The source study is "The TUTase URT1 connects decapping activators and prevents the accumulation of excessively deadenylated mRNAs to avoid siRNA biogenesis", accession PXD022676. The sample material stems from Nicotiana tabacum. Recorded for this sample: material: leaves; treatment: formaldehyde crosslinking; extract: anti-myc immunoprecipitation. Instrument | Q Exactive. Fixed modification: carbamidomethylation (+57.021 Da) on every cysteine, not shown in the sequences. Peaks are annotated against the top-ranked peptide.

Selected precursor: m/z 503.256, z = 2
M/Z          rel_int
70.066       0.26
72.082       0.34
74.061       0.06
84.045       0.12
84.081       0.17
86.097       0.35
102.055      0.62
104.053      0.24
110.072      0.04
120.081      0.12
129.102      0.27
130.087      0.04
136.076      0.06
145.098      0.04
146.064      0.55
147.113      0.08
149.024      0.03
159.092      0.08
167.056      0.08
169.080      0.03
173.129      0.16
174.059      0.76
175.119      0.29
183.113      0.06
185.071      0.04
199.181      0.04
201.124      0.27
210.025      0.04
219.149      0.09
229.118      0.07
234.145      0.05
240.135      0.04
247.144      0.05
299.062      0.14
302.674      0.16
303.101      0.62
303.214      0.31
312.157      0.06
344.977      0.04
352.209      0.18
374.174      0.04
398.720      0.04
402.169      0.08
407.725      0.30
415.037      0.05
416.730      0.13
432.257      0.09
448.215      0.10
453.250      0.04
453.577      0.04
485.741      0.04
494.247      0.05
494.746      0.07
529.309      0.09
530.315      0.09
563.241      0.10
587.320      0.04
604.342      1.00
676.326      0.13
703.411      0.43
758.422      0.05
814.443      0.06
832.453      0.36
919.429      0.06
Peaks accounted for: 175.12 y(1) +R; 303.21 y(2) +K; 432.26 y(3) +E; 604.34 y(5) +TA; 302.67 y(5)²⁺; 703.41 y(6) +V; 352.21 y(6)²⁺; 832.45 y(7) +E; 416.73 y(7)²⁺; 174.06 b(1) +(ac)-M; 303.10 b(2) +E; 402.17 b(3) +V; 587.32 y(5)-NH3; 814.44 y(7)-H2O; 407.73 y(7)-H2O²⁺; 146.06 a(1); 374.17 a(3); 494.25 precursor-H2O²⁺; 494.75 precursor-NH3²⁺; 173.13 VT-CO internal; 183.11 VT-H2O internal; 201.12 VT internal; 229.12 EV internal; 72.08 immonium V; 74.06 immonium T; 84.05 immonium E-H2O; 84.08 immonium K-NH3; 102.06 immonium E; 104.05 immonium M
Possible peptides:
- (ac)-MEVTAEKR (99%)
Chemical formula: C41H72N12O15S; Calculated mass: 1004.4961 Da; Matched intensity: 72%; Bonds covered: 6 of 7; Order not fixed by the main ion series: T4-A5